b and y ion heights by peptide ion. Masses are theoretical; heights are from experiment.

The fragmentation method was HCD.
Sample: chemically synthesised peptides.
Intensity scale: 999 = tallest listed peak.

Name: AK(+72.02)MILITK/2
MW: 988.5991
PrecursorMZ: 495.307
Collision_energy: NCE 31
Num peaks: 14
147.113 699 y(1)
248.160 906 y(2)
272.160 776 b(2)
359.730 13 y(6)^2
361.245 171 y(3)
403.201 266 b(3)
459.788 329 y(7)^2
474.329 233 y(4)
516.285 77 b(4)
587.413 311 y(5)
629.369 57 b(5)
718.453 999 y(6)
742.453 12 b(6)
843.501 12 b(7)

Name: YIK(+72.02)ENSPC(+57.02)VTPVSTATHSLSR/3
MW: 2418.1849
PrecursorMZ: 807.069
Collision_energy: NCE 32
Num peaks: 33
175.119 80 y(1)
262.151 4 y(2)
277.155 17 b(2)
350.690 4 y(6)^2
375.235 9 y(3)
386.209 5 y(7)^2
452.724 3 b(7)^2
462.267 30 y(4)
477.271 79 b(3)
480.249 26 y(9)^2
529.783 2 y(10)^2
532.740 8 b(8)^2
578.309 87 y(11)^2
599.326 15 y(5)
606.313 9 b(4)
628.833 5 y(12)^2
678.367 18 y(13)^2
700.374 25 y(6)
720.356 21 b(5)
730.858 10 b(12)^2
771.411 12 y(7)
807.388 999 b(6)
824.898 1 b(14)^2
872.458 19 y(8)
959.490 47 y(9)
971.968 10 y(18)^2
1022.986 7 b(18)^2
1058.559 23 y(10)
1064.472 2 b(8)
1079.528 3 b(19)^2
1155.612 140 y(11)
1256.659 34 y(12)
1355.728 7 y(13)

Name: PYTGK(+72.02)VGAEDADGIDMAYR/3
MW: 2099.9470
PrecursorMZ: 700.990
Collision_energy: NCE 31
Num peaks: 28
175.119 799 y(1)
261.123 102 b(2)
310.158 165 b(5)^2
338.182 208 y(2)
359.692 8 b(6)^2
384.689 43 y(6)^2
409.219 308 y(3)
419.193 68 b(4)
423.721 46 b(8)^2
540.260 594 y(4)
581.275 37 b(11)^2
619.309 540 b(5)
655.287 999 y(5)
718.377 437 b(6)
723.841 27 b(14)^2
741.830 15 y(14)^2
768.371 91 y(6)
775.398 126 b(7)
825.392 503 y(7)
846.436 97 b(8)
940.419 271 y(8)
963.925 37 b(18)^2
975.478 43 b(9)
1011.456 203 y(9)
1090.505 74 b(10)
1126.483 94 y(10)
1255.526 55 y(11)
1333.591 13 b(13)

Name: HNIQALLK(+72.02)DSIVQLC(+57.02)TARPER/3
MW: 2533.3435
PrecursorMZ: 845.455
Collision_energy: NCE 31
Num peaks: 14
175.119 406 y(1)
252.109 999 b(2)
365.193 80 b(3)
401.214 52 y(3)
493.252 86 b(4)
495.790 66 b(8)^2
501.761 30 y(8)^2
553.304 53 b(9)^2
564.289 125 b(5)
628.353 15 y(5)
677.373 41 b(6)
790.457 14 b(7)
1116.102 32 b(19)^2
1142.128 68 y(19)^2

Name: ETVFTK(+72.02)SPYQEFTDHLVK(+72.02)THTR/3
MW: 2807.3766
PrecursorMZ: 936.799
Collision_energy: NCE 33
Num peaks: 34
175.119 134 y(1)
231.098 209 b(2)
276.167 75 y(2)
330.166 157 b(3)
413.226 117 y(3)
477.234 34 b(4)
514.273 255 y(4)
532.304 32 y(8)^2
578.282 14 b(5)
589.817 20 y(9)^2
640.341 12 y(10)^2
713.875 76 y(11)^2
714.389 430 y(5)
778.397 73 y(12)^2
778.398 73 b(6)
813.458 315 y(6)
842.426 112 y(13)^2
923.958 104 y(14)^2
926.542 235 y(7)
972.484 999 y(15)^2
998.470 33 b(16)^2
1016.000 736 y(16)^2
1063.601 419 y(8)
1116.058 224 y(17)^2
1166.582 239 y(18)^2
1178.628 178 y(9)
1240.116 160 y(19)^2
1279.675 232 y(10)
1289.651 31 y(20)^2
1426.744 231 y(11)
1555.786 168 y(12)
1683.845 59 y(13)
1846.908 24 y(14)
1943.961 50 y(15)

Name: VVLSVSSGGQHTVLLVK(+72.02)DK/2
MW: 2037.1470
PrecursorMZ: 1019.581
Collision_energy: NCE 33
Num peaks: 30
147.113 180 y(1)
199.144 999 b(2)
262.140 416 y(2)
312.228 274 b(3)
399.260 312 b(4)
462.256 965 y(3)
561.324 474 y(4)
585.361 48 b(6)
674.408 321 y(5)
727.404 139 y(13)^2
770.920 118 y(14)^2
787.492 238 y(6)
863.970 143 y(16)^2
886.561 192 y(7)
920.512 129 y(17)^2
970.047 74 y(18)^2
987.608 251 y(8)
1051.553 136 b(11)
1124.667 230 y(9)
1152.601 150 b(12)
1251.669 174 b(13)
1309.747 100 y(11)
1364.753 217 b(14)
1366.769 251 y(12)
1453.801 195 y(13)
1477.837 197 b(15)
1540.833 542 y(14)
1576.906 77 b(16)
1639.901 98 y(15)
1726.933 136 y(16)

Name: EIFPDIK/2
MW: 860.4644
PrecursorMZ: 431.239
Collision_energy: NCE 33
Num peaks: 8
147.113 318 y(1)
236.642 117 y(4)^2
243.134 95 b(2)
260.197 999 y(2)
310.176 55 y(5)^2
375.224 202 y(3)
472.277 973 y(4)
619.345 396 y(5)

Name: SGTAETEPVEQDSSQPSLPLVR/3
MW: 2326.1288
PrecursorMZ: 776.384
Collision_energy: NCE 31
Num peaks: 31
145.061 25 b(2)
175.119 290 y(1)
246.108 24 b(3)
274.187 49 y(2)
317.146 27 b(4)
387.271 21 y(3)
391.250 106 y(7)^2
446.188 97 b(5)
484.324 312 y(4)
547.236 26 b(6)
597.408 55 y(5)
676.278 106 b(7)
684.440 97 y(6)
773.331 8 b(8)
781.493 999 y(7)
826.436 13 y(15)^2
872.400 125 b(9)
890.957 20 y(16)^2
909.552 52 y(8)
941.481 5 y(17)^2
996.584 29 y(9)
1001.442 53 b(10)
1083.616 12 y(10)
1129.501 6 b(11)
1198.643 33 y(11)
1244.528 14 b(12)
1326.701 11 y(12)
1331.560 10 b(13)
1418.592 4 b(14)
1455.744 21 y(13)
1554.812 6 y(14)

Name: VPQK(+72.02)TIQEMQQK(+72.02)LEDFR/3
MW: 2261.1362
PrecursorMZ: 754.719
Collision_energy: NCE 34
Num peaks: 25
175.119 206 y(1)
197.128 75 b(2)
313.679 24 b(5)^2
322.187 999 y(2)
325.187 38 b(3)
370.221 19 b(6)^2
434.250 42 b(7)^2
437.214 254 y(3)
498.772 98 b(8)^2
525.303 184 b(4)
566.257 353 y(4)
626.351 212 b(5)
679.341 600 y(5)
739.435 244 b(6)
792.409 59 b(12)^2
867.493 216 b(7)
879.457 555 y(6)
996.536 430 b(8)
1007.516 425 y(7)
1127.577 91 b(9)
1135.574 257 y(8)
1255.635 70 b(10)
1266.615 94 y(9)
1383.694 86 b(11)
1395.657 53 y(10)

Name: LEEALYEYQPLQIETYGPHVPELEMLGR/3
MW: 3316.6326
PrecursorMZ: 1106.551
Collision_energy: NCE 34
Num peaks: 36
175.119 154 y(1)
232.140 39 y(2)
243.134 373 b(2)
345.224 42 y(3)
372.177 230 b(3)
443.214 232 b(4)
476.265 87 y(4)
556.298 73 b(5)
605.308 43 y(5)
718.392 88 y(6)
719.361 32 b(6)
749.380 25 y(13)^2
799.903 44 y(14)^2
847.434 26 y(7)
848.404 45 b(7)
920.967 78 y(16)^2
944.487 999 y(8)
984.996 68 y(17)^2
1011.467 27 b(8)
1041.538 42 y(18)^2
1043.555 120 y(9)
1090.064 261 y(19)^2
1154.094 20 y(20)^2
1180.614 50 y(10)
1235.625 123 y(21)^2
1236.110 96 b(21)^2
1277.667 228 y(11)
1300.147 35 y(22)^2
1300.631 72 b(22)^2
1334.688 379 y(12)
1381.678 46 y(23)^2
1497.752 135 y(13)
1598.800 153 y(14)
1727.842 131 y(15)
1840.926 67 y(16)
1968.985 24 y(17)